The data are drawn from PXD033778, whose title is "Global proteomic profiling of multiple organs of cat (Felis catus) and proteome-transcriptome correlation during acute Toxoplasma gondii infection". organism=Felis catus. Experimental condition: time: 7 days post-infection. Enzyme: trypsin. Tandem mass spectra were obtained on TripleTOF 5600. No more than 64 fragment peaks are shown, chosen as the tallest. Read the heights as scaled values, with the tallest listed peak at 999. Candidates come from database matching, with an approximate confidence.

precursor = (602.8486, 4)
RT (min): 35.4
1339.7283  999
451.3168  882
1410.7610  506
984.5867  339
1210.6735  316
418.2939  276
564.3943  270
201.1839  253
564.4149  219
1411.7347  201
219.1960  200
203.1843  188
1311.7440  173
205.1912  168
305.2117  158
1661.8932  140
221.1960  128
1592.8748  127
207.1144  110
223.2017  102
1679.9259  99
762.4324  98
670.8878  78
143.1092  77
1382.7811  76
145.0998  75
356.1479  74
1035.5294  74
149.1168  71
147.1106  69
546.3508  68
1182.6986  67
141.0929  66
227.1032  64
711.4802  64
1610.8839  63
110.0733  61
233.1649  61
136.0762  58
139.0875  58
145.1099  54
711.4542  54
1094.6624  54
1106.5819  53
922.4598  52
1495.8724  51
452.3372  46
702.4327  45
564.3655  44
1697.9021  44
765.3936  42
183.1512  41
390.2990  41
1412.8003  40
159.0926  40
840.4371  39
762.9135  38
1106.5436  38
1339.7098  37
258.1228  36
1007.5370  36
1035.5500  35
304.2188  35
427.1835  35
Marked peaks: 451.3168 y1 | 564.3943 y2 | 711.4802 y3 | 418.2939 b1 | 546.3508 b2 | 984.5867 b6 | 1210.6735 b8 | 1339.7283 b9 | 1410.7610 b10 | 762.4324 b11^2+ | 1610.8839 b12 | 1697.9021 b13 | 1592.8748 b12-18 | 1679.9259 b13-18 | 390.2990 a1 | 227.1032 int PE | 427.1835 int PEEA | 305.2117 whole tag
Peptide matches: {"(itraq8)-IQARPNPEEALSSFLK(itraq8)": "99%"}
PTMs: an iTRAQ 8-plex tag on the N-terminus and an iTRAQ 8-plex tag on K16
Elemental formula: C94[13C]14H178N28[15N]2O31
Theoretical neutral mass: 2407.3685 Da
Precursor mass error: -1.3 ppm
Bond coverage: 11 of 15
Protein: Dehydrogenase/reductase SDR family member 6 (BDH2, A0ABI8A0G2)
Neutral mass: 2407.365 Da
Stretches of unproven order: A3-N6, P7-E8